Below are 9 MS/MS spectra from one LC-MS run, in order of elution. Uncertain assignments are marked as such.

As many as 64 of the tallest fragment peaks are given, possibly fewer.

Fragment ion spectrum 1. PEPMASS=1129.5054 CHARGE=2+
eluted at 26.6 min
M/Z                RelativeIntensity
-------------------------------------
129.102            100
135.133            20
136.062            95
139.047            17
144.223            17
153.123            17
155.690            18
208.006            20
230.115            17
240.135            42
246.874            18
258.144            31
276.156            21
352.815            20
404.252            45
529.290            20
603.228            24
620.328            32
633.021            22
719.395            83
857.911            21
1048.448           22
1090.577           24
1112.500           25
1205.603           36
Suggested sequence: EDTQETSFN(+0.98)DKQDVSEKEK
Confidence: low
Close rivals: EDTQETSFNDKQDVSEKEK selected as M+1 [very low]
Deamidation and a 13C precursor both add about 1 Da.
Labelled peaks for the first candidate: 129.102 is y1-H2O, 719.395 is y6, 404.252 is y3, 1205.603 is y10, 620.328 is y5, 258.144 is y2-H2O, 603.228 is b5, 1090.577 is y9, 276.156 is y2

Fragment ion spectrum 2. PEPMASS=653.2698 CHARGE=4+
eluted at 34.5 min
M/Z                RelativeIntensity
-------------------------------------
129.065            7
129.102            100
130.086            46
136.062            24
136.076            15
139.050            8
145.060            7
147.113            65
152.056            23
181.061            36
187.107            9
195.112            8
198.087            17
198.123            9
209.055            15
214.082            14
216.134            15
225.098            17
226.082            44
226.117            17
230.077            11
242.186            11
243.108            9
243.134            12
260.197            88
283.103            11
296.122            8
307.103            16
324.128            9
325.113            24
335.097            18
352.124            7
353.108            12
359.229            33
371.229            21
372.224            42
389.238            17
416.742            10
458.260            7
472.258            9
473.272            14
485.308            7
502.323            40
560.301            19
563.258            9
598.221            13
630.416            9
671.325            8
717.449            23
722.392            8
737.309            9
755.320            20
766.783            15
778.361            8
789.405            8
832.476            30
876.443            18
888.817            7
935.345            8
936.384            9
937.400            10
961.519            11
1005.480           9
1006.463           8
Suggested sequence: QNGS(+79.97)NDSDRYSDNDEDSKIELK selected as M+1
Confidence: moderate
Close rivals: QNGSNDS(+79.97)DRYSDNDEDSKIELK selected as M+1 [very low]; QNGSNDSDRYS(+79.97)DNDEDSKIELK selected as M+1 [very low]
Localization is not certain.
Labelled peaks for the first candidate: 129.102 is y1-H2O, 260.197 is y2, 147.113 is y1, 130.086 is y1-NH3, 226.082 is b2-NH3, 502.323 is y4, 359.229 is y6^2+, 832.476 is y7, 717.449 is y6, 371.229 is y3-H2O, 389.238 is y3, 225.098 is b2-H2O, 136.076 is Imm-Y, 216.134 is int(SK), 598.221 is b6-H3PO4, 243.134 is int(IE), 283.103 is b3-NH3, 961.519 is y8, 242.186 is y2-H2O, 230.077 is int(ND), 416.742 is y7^2+, 630.416 is y5, 472.258 is y8-H2O^2+, 198.123 is int(SK-H2O), 243.108 is b2, 778.361 is y13^2+, 458.260 is int(SKIE)

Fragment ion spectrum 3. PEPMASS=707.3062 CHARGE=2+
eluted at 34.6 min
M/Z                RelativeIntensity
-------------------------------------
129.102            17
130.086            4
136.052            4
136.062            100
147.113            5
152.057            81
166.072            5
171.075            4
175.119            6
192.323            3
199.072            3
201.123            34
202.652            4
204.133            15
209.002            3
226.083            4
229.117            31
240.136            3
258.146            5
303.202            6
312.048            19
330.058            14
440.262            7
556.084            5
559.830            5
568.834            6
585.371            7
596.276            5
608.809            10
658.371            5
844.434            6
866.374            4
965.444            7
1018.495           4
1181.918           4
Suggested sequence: VES(+79.97)SSGEAFHVGK
Confidence: high
Close rivals: VESSS(+79.97)GEAFHVGK [very low]; VESS(+79.97)SGEAFHVGK [very low]
Localization is not certain.
Error: +0.4 ppm
Termini: one end was not made by the enzyme
Labelled peaks for the first candidate: 201.123 is a2, 229.117 is b2, 129.102 is y1-H2O, 204.133 is y2, 440.262 is y4, 303.202 is y3, 844.434 is y8, 147.113 is y1, 658.371 is y6, 1018.495 is y10, 130.086 is y1-NH3

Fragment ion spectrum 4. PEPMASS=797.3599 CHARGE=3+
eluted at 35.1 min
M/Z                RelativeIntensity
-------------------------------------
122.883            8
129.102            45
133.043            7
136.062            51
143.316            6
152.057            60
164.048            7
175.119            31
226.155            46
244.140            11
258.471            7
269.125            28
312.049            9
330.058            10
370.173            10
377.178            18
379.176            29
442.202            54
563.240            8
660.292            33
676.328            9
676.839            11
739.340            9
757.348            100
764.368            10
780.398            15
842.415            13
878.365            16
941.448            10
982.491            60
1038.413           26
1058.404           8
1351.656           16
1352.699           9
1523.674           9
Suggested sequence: RSS(+79.97)EPQLC(+57.02)PGNTPKPPGESDR selected as M+1
Confidence: moderate
Close rivals: RS(+79.97)SEPQLC(+57.02)PGNTPKPPGESDR selected as M+1 [very low]
Localization is not certain.
Labelled peaks for the first candidate: 757.348 is y7, 982.491 is y9, 442.202 is b4-H3PO4, 226.155 is int(PK), 660.292 is y6, 175.119 is y1, 379.176 is y7^2+, 269.125 is int(PGN), 1038.413 is b8, 377.178 is y3, 1351.656 is y13, 878.365 is b7, 780.398 is b7-H3PO4, 244.140 is b2, 764.368 is precursor-H3PO4^3+, 370.173 is y7-H2O^2+, 739.340 is y7-H2O, 676.328 is y13^2+, 563.240 is y5, 133.043 is Imm-C(cam)

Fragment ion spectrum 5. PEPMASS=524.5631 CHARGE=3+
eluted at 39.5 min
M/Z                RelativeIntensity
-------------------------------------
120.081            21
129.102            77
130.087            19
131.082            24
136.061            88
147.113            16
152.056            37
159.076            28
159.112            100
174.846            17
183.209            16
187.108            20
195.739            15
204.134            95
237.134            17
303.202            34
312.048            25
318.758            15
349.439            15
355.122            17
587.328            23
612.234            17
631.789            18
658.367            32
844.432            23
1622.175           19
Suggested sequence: ASVES(+79.97)SSGEAFHVGK
Confidence: low
Close rivals: ASVESS(+79.97)SGEAFHVGK [very low]; ASVESSS(+79.97)GEAFHVGK [very low]
Localization is not certain.
Labelled peaks for the first candidate: 204.134 is y2, 129.102 is y1-H2O, 303.202 is y3, 658.367 is y6, 159.076 is b2, 131.082 is a2, 587.328 is y5, 844.432 is y8, 120.081 is Imm-F, 187.108 is y2-NH3, 130.087 is y1-NH3, 237.134 is int(HV), 147.113 is y1

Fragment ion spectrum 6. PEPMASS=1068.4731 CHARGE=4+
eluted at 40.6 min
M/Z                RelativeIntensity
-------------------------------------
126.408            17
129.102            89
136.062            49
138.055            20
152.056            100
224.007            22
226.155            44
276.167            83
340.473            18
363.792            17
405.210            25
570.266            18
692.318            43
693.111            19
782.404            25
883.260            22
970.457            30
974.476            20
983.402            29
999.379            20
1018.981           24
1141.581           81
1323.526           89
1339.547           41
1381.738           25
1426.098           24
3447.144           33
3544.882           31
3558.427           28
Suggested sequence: KPSELN(+0.98)GEASKS(+79.97)QEM(+15.99)VHLVNKEPSETPDQC(+57.02)MTADETR selected as M+1
Confidence: very low
Close rivals: KPSELNGEASKSQEM(+15.99)VHLVNKEPSET(+79.97)PDQC(+57.02)MTADETR selected as M+2 [very low]; KPSELNGEASKSQEM(+15.99)VHLVNKEPS(+79.97)ETPDQC(+57.02)MTADETR selected as M+2 [very low]; KPSELNGEASKS(+79.97)QEM(+15.99)VHLVN(+0.98)KEPSETPDQC(+57.02)MTADETR selected as M+1 [very low]
Labelled peaks for the first candidate: 1323.526 is y11, 276.167 is y2, 226.155 is b2, 692.318 is y6, 983.402 is y8, 405.210 is y3

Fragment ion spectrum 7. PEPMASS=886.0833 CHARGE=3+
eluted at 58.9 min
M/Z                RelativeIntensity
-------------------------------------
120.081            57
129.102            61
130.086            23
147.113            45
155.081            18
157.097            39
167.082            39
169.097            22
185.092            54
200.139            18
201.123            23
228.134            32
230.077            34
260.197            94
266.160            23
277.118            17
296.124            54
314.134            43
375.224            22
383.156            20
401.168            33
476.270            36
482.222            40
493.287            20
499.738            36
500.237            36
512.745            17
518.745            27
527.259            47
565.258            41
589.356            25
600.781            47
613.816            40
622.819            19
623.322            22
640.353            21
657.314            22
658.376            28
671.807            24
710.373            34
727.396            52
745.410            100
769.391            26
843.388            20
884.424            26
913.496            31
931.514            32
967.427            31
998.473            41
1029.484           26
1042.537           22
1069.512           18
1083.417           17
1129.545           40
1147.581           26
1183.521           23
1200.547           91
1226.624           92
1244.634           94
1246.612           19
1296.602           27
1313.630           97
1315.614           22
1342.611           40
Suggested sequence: KHNLFEDNMALPSESVSS(+79.97)LTDLK selected as M+1
Confidence: high
Close rivals: KHNLFEDNMALPSESVS(+79.97)SLTDLK selected as M+1 [very low]
Localization is not certain.
Labelled peaks for the first candidate: 745.410 is y7-H3PO4, 1313.630 is b11, 260.197 is y2, 1244.634 is y12-H3PO4, 1200.547 is b10, 129.102 is y1-H2O, 120.081 is Imm-F, 296.124 is int(PSE-H2O), 185.092 is int(PS), 600.781 is b10^2+, 147.113 is y1, 314.134 is int(PSE), 998.473 is b8, 565.258 is b9^2+, 1342.611 is y12, 157.097 is int(PS-CO), 167.082 is int(PS-H2O), 500.237 is int(PSESV), 476.270 is y4, 499.738 is b8^2+, 230.077 is int(DN), 401.168 is int(PSES), 228.134 is int(NL), 931.514 is y9-H3PO4, 658.376 is y6-H3PO4, 1296.602 is b11-NH3, 1029.484 is y9, 1147.581 is y11-H3PO4, 884.424 is b7, 769.391 is b6, 589.356 is y5, 671.807 is y12^2+, 266.160 is b2, 130.086 is y1-NH3, 1183.521 is b10-NH3, 657.314 is b11^2+, 623.322 is y12-H3PO4^2+ 13C, 375.224 is y3, 640.353 is b5, 493.287 is b4, 843.388 is y7, 622.819 is y12-H3PO4^2+, 200.139 is int(NL-CO), 277.118 is int(FE)

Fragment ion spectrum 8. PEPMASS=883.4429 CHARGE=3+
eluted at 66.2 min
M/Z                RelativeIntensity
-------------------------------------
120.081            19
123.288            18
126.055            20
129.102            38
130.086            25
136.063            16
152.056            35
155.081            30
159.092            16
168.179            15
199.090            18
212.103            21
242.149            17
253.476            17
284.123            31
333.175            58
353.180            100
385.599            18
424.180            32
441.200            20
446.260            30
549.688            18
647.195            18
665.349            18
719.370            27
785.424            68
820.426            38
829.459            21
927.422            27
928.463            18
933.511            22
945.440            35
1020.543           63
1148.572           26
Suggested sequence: KPS(+79.97)PTPGSLPGEGTLQSLTC(+57.02)LIGEK selected as M+1
Confidence: low
Close rivals: KPSPT(+79.97)PGSLPGEGTLQSLTC(+57.02)LIGEK selected as M+1 [very low]; KPSPTPGS(+79.97)LPGEGTLQSLTC(+57.02)LIGEK selected as M+1 [very low]
Localization is not certain.
Labelled peaks for the first candidate: 353.180 is int(PTPG), 1020.543 is y9, 333.175 is y3, 820.426 is y7, 129.102 is y1-H2O, 945.440 is b9, 284.123 is int(PGE), 446.260 is y4, 719.370 is y6, 927.422 is b9-H2O, 130.086 is y1-NH3, 933.511 is y8

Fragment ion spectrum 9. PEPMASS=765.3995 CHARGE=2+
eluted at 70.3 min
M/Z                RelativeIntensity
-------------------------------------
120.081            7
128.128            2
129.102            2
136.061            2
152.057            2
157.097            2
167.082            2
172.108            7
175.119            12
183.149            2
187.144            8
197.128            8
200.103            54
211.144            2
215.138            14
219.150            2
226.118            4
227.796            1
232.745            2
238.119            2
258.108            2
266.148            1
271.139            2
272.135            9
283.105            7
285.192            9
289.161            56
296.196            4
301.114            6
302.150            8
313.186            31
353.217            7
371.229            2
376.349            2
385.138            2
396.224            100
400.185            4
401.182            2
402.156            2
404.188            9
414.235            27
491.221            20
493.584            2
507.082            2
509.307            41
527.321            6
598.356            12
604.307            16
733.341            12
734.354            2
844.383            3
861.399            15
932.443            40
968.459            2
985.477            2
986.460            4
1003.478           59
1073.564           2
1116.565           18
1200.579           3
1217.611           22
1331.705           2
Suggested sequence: (+43.01)-GVITIAAQELSDNR
Confidence: high
Error: -0.1 ppm
Labelled peaks: 396.224 is b4-H2O, 1003.478 is y9, 289.161 is y2, 200.103 is b2, 509.307 is b5-H2O, 932.443 is y8, 313.186 is b3, 414.235 is b4, 1217.611 is y11, 491.221 is y4, 1116.565 is y10, 604.307 is y5, 861.399 is y7, 215.138 is int(IT), 733.341 is y6, 175.119 is y1, 598.356 is b6, 404.188 is y3, 285.192 is a3, 272.135 is y2-NH3, 187.144 is int(IT-CO), 197.128 is int(IT-H2O), 172.108 is a2, 527.321 is b5, 400.185 is int(AAQE), 986.460 is y9-NH3, 844.383 is y7-NH3, 1200.579 is y11-NH3, 985.477 is y9-H2O, 258.108 is int(QE), 271.139 is int(AAQ)

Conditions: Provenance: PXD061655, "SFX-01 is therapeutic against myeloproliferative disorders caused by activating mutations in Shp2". The material is from Mus musculus. Recorded for this sample: material: CD11b+ myeloid bone marrow cells; genotype: Ptpn11 D61G heterozygous; time: 2 h; medium: serum-free medium; extract: TiO2-enriched phosphopeptides. The sample was digested using trypsin. Acquired on Q Exactive.